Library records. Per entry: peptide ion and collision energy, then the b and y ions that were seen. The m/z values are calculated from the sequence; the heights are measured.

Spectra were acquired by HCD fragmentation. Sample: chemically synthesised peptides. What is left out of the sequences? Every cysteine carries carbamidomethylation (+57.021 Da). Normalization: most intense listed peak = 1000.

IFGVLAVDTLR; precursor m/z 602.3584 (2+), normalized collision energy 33
175.119(130) [y1]
261.160(600) [b2]
288.203(30) [y2]
318.181(850) [b3]
389.251(650) [y3]
394.237(10) [y7 2+]
417.250(190) [b4]
504.278(170) [y4]
530.334(10) [b5]
603.346(310) [y5]
674.383(710) [y6]
787.467(1000) [y7]
886.536(100) [y8]
943.557(980) [y9]
1090.625(180) [y10]

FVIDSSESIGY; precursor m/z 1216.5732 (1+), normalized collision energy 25
239.103(36) [y2]
247.144(255) [b2]
352.187(55) [y3]
360.228(146) [b3]
439.219(55) [y4]
475.255(382) [b4]
562.287(400) [b5]
568.261(73) [y5]
649.319(236) [b6]
655.293(127) [y6]
742.325(218) [y7]
778.362(582) [b7]
857.352(55) [y8]
865.394(1000) [b8]
970.436(127) [y9]
978.478(364) [b9]
1035.499(327) [b10]

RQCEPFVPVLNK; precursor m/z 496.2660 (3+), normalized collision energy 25
147.113(20) [y1]
261.156(50) [y2]
285.167(20) [b2]
285.684(380) [y5 2+]
287.624(70) [b4 2+]
335.218(40) [y6 2+]
336.150(170) [b5 2+]
374.240(90) [y3]
409.684(50) [b6 2+]
445.198(40) [b3]
457.279(60) [y8 2+]
459.219(60) [b7 2+]
473.308(40) [y4]
570.361(1000) [y5]
574.240(330) [b4]
669.429(110) [y6]
671.293(70) [b5]
816.498(30) [y7]
818.361(640) [b6]
913.551(50) [y8]
917.430(160) [b7]

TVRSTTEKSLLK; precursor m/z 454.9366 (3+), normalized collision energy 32
147.113(1000) [y1]
201.123(350) [b2]
260.197(320) [y2]
294.708(100) [y5 2+]
357.224(130) [b3]
373.281(80) [y3]
409.753(70) [y7 2+]
444.257(60) [b4]
452.248(130) [b8 2+]
460.313(520) [y4]
495.764(380) [b9 2+]
545.304(360) [b5]
552.306(300) [b10 2+]
581.843(160) [y10 2+]
588.408(340) [y5]
631.377(90) [y11 2+]
646.352(330) [b6]
717.451(150) [y6]
775.394(760) [b7]
903.489(250) [b8]
990.521(70) [b9]

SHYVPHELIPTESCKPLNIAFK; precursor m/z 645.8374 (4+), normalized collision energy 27
147.113(250) [y1]
225.098(438) [b2]
361.174(125) [b6 2+]
388.162(62) [b3]
425.696(625) [b7 2+]
482.238(750) [b8 2+]
487.230(125) [b4]
502.266(62) [y13 3+]
538.780(312) [b9 2+]
584.283(62) [b5]
587.306(125) [b10 2+]
589.324(125) [y10 2+]
637.830(125) [b11 2+]
698.707(250) [y18 3+]
752.895(1000) [y13 2+]
786.084(250) [y20 3+]
802.482(375) [y7]
809.437(188) [y14 2+]
865.979(125) [y15 2+]
930.500(125) [y16 2+]
1047.556(125) [y18 2+]
1076.552(188) [b9]

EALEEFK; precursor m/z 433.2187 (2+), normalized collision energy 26
147.113(240) [y1]
201.087(110) [b2]
294.181(580) [y2]
314.171(10) [b3]
333.179(360) [y5 2+]
368.697(20) [y6 2+]
423.224(470) [y3]
552.266(1000) [y4]
665.350(500) [y5]
736.388(70) [y6]

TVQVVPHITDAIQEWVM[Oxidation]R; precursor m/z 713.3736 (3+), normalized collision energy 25
175.119(60) [y1]
201.123(700) [b2]
304.155(20) [y4 2+]
322.154(90) [y2]
329.182(330) [b3]
381.219(20) [b7 2+]
421.223(160) [y3]
428.250(160) [b4]
432.705(140) [y6 2+]
437.761(20) [b8 2+]
489.247(40) [y7 2+]
527.319(60) [b5]
545.798(20) [b10 2+]
581.317(130) [b11 2+]
607.302(290) [y4]
624.372(10) [b6]
637.859(30) [b12 2+]
701.888(20) [b13 2+]
736.345(390) [y5]
757.875(80) [y12 2+]
766.409(50) [b14 2+]
806.401(760) [y13 2+]
855.935(330) [y14 2+]
859.449(10) [b15 2+]
864.403(460) [y6]
905.469(480) [y15 2+]
969.499(1000) [y16 2+]
977.487(60) [y7]
1019.033(10) [y17 2+]
1048.524(40) [y8]
1090.589(10) [b10]
1161.626(150) [b11]
1163.551(40) [y9]
1264.599(90) [y10]
1274.710(100) [b12]
1377.683(20) [y11]
1402.769(10) [b13]
1531.812(10) [b14]
1611.795(40) [y13]